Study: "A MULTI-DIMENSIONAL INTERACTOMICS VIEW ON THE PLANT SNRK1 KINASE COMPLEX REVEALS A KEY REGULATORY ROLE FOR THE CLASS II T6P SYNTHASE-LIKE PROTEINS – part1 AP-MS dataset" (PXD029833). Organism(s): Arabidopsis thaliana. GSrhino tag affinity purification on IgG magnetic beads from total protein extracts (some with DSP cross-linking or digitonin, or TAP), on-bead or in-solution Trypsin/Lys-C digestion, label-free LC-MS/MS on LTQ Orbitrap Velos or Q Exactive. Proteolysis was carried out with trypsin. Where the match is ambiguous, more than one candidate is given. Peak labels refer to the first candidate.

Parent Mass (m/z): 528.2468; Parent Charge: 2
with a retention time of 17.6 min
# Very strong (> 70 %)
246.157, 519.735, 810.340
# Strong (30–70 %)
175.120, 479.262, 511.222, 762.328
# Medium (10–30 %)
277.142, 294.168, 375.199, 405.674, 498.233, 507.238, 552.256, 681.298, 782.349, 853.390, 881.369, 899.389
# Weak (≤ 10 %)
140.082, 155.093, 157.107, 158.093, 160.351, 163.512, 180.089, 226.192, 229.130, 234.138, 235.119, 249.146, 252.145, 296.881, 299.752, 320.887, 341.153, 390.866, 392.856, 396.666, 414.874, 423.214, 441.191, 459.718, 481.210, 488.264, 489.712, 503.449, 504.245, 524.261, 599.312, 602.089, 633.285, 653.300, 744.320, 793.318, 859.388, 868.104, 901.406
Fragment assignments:
175.120: y1
246.157: y2
375.199: y3
504.245: y4
633.285: y5
762.328: y6
459.718: y7^2
294.168: b2
423.214: b3
552.256: b4
681.298: b5
341.153: b5^2
810.340: b6
405.674: b6^2
881.369: b7
441.191: b7^2
157.107: y1-H2O
158.093: y1-NH3
229.130: y2-NH3
744.320: y6-H2O
901.406: y7-NH3
277.142: b2-NH3
793.318: b6-NH3
396.666: b6-H2O^2
524.261: a4
653.300: a5
782.349: a6
519.735: precursor-NH3^2
Candidate: HREEEEAR
Confidence in the match: 0.99
Calculated mass: 1054.4792 Da | Matched intensity: 75% | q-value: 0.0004 | Neutral mass: 1054.479 Da